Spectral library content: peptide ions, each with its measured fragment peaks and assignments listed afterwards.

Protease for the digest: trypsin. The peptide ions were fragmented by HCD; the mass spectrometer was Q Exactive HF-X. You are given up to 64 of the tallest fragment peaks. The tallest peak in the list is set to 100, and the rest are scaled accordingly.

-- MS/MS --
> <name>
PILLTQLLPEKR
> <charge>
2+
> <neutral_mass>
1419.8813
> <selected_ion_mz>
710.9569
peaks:
• 103.7360	3
• 119.5922	4
• 120.0828	4
• 127.0068	4
• 133.0873	7
• 136.0776	8
• 147.1147	7
• 175.1211	20 = y(1)
• 183.1519	85 = a(2)
• 199.1837	7 = internal-IL-CO
• 200.1412	23
• 211.1470	98 = b(2)
• 219.0516	4
• 227.1788	11 = internal-IL
• 228.1376	16
• 252.4381	4
• 300.9111	14
• 300.9553	25
• 303.2181	32 = y(2)
• 324.2323	100 = b(3)
• 329.1773	4
• 343.2035	5 = internal-LTQ
• 409.3238	17 = a(4)
• 419.0377	7
• 419.0959	6
• 437.3201	25 = b(4)
• 456.2905	6 = internal-LLTQ
• 492.8024	12 = y(8)++
• 520.3564	11 = b(5)-H2O
• 529.3168	80 = y(4)
• 538.3693	6 = b(5)
• 549.3480	6 = y(9)++
• 569.3741	6
• 605.8874	27 = y(10)++
• 619.2607	5
• 642.4015	48 = y(5)
• 648.4202	6 = b(6)-H2O
• 650.0979	4
• 662.4268	9 = y(11)++
• 666.4301	13 = b(6)
• 701.9447	12
• 702.4523	13
• 739.4153	5
• 755.4850	40 = y(6)
• 761.4933	10
• 779.5167	24 = b(7)
• 874.5763	5
• 883.5525	38 = y(7)
• 892.5981	7 = b(8)
• 941.4834	5
• 984.5980	95 = y(8)
• 1004.6379	5
• 1097.6823	43 = y(9)
• 1193.6852	11
• 1194.7152	5
• 1210.7659	40 = y(10)
Confidence: high

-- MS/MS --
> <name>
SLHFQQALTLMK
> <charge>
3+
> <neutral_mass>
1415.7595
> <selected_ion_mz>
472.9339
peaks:
• 101.0727	29 = imm. Q
• 104.0547	19 = imm. M
• 110.0731	36 = imm. H
• 120.0826	47 = imm. F
• 129.0679	7
• 129.1042	36 = y(1)-H2O
• 130.0883	20 = y(1)-NH3
• 131.1199	12
• 136.0774	8
• 147.1149	51 = y(1)
• 159.0937	8
• 173.1310	35 = a(2)
• 185.1311	8 = internal-AL
• 185.1674	16
• 187.1464	25 = internal-LT-CO
• 197.1310	11 = internal-LT-H2O
• 201.1258	11 = b(2)
• 213.1627	17
• 215.1421	44 = internal-LT
• 231.1160	8
• 242.1531	18
• 243.1371	36
• 246.1302	8
• 251.1549	9 = internal-LH
• 251.6451	19
• 260.1460	11 = y(2)-H2O
• 260.2000	10
• 267.1192	11
• 278.1571	79 = y(2)
• 285.1371	14 = internal-HF
• 293.1658	11
• 307.1630	31 = b(5)++
• 310.2167	24 = internal-LTL-H2O
• 315.6760	26
• 320.1746	15 = b(3)-H2O
• 328.2276	9 = internal-LTL
• 338.1862	45 = b(3)
• 342.2068	9
• 345.1613	9
• 354.1651	10
• 362.6798	18 = b(6)-NH3++
• 371.1927	15 = b(6)++
• 375.6868	22
• 384.2011	24
• 391.2426	35 = y(3)
• 413.1996	10 = internal-HFQ
• 485.2562	20 = b(4)
• 492.2915	100 = y(4)
• 502.2842	17
• 587.3685	9 = y(5)-H2O
• 605.3771	78 = y(5)
• 613.3176	40 = b(5)
• 630.3456	17
• 651.3435	9
• 658.4037	10 = y(6)-H2O
• 676.4149	39 = y(6)
• 686.3721	12
• 702.4484	19
• 741.3788	28 = b(6)
• 778.3621	11
• 787.4509	10 = y(7)-NH3
• 795.3885	15 = b(7)-NH3
• 812.4154	23 = b(7)
• 814.3948	9
Confidence: high

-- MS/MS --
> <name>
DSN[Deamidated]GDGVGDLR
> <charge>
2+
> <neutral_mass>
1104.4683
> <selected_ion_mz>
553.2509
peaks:
• 110.0732	8
• 129.1042	17
• 130.0520	9
• 130.0885	7
• 136.0779	5
• 145.0629	8
• 147.1149	14
• 155.1198	11
• 157.0627	6
• 166.0886	100
• 173.0581	7
• 175.0739	38 = a(2)
• 175.1213	21 = y(1)
• 183.1154	17
• 183.1517	7
• 185.0582	12 = b(2)-H2O
• 197.1313	14
• 203.0692	20 = b(2)
• 215.1421	43
• 219.1194	13
• 225.1257	7
• 230.0877	20
• 243.1375	13
• 244.1688	20
• 247.1143	66
• 251.1053	7
• 288.0863	14 = internal-N[Deamidated]GD
• 288.2068	74 = y(2)
• 290.1499	11
• 300.0877	7 = b(3)-H2O
• 300.9525	5
• 326.1747	7
• 346.1837	21
• 357.1088	5 = b(4)-H2O
• 358.2133	10
• 375.1190	5 = b(4)
• 385.0938	12
• 398.1728	6
• 403.2357	14 = y(3)
• 404.1277	9
• 460.2575	52 = y(4)
• 471.7458	11
• 481.2927	6
• 487.2581	8
• 489.2370	16
• 491.2755	9
• 503.7438	7
• 509.2873	18
• 513.7958	10
• 521.2818	18
• 531.2948	12
• 559.3289	14 = y(5)
• 616.3533	46 = y(6)
• 646.3285	10
• 647.2923	39
• 731.3787	19 = y(7)
• 760.3746	51
• 761.3615	33
• 788.4003	22 = y(8)
• 859.4457	72
• 862.4036	29
• 894.4445	7
• 903.4273	29 = y(9)
• 1006.4844	5
Confidence: high